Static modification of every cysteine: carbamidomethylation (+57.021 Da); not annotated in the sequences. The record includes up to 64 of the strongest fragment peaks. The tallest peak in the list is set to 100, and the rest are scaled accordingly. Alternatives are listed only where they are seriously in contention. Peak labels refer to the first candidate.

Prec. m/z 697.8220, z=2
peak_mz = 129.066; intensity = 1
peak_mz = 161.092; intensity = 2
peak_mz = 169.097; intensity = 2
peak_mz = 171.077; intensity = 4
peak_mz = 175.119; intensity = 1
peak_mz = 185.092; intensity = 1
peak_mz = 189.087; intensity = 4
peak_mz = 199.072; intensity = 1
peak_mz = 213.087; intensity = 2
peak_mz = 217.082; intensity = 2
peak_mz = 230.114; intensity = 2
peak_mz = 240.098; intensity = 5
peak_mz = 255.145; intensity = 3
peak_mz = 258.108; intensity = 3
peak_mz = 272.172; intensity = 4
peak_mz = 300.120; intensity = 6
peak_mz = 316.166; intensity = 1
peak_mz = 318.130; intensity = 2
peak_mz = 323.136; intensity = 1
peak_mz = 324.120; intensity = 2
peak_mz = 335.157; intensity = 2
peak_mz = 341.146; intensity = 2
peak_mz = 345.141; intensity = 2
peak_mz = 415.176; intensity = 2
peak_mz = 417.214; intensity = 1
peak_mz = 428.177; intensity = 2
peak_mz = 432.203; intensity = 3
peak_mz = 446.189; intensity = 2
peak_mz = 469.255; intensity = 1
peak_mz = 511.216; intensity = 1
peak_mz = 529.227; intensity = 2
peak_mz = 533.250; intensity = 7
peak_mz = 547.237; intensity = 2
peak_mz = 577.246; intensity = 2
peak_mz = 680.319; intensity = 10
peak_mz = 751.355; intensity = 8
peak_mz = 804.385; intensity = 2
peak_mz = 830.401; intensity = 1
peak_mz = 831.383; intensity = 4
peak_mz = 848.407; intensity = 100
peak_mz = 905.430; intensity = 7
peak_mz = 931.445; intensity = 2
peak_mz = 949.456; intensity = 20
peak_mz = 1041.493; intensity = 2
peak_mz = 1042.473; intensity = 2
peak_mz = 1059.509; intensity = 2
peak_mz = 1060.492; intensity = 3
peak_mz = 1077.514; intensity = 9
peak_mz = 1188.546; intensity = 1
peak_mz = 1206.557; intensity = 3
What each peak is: y(1) 175.12, y(2) 272.17, y(3) 432.20, y(4) 533.25, y(5) 680.32, y(6) 751.36, y(7) 848.41, y(8) 949.46, y(9) 1077.51, y(10) 1206.56, b(2) 189.09, b(3) 318.13, b(4) 446.19, b(5) 547.24, y(2)-NH3 255.15, y(3)-NH3 415.18, y(7)-H2O 830.40, y(7)-NH3 831.38, y(8)-H2O 931.45, y(9)-H2O 1059.51, y(9)-NH3 1060.49, y(10)-H2O 1188.55, b(2)-H2O 171.08, b(3)-H2O 300.12, b(4)-H2O 428.18, b(5)-H2O 529.23, a(2) 161.09, int PA 169.10, int SE-H2O 199.07, int SE 217.08, int QT 230.11, int EQ-H2O 240.10, int EQ 258.11, int PAF 316.17, int SEQ 345.14, int TPAF 417.21, int PAFTC 577.25
Sequence: TSEQTPAFTCPR, probability 99%
Modifications: only the fixed ones | Elemental formula: C58H91N17O21S | Calculated mass: 1393.6296 Da | Share of listed intensity explained: 90% | Backbone bonds with an ion: 10 of 11

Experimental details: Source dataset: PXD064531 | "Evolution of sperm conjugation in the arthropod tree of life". Sample details: organism: Cuerna striata; material: spermatostyles (pooled from several males); extract: SDS-PAGE gel slice, in-gel tryptic digest; fraction: gel slice 2. Proteins were proteolysed with trypsin. Measurements were performed with Orbitrap Fusion Lumos as the instrument.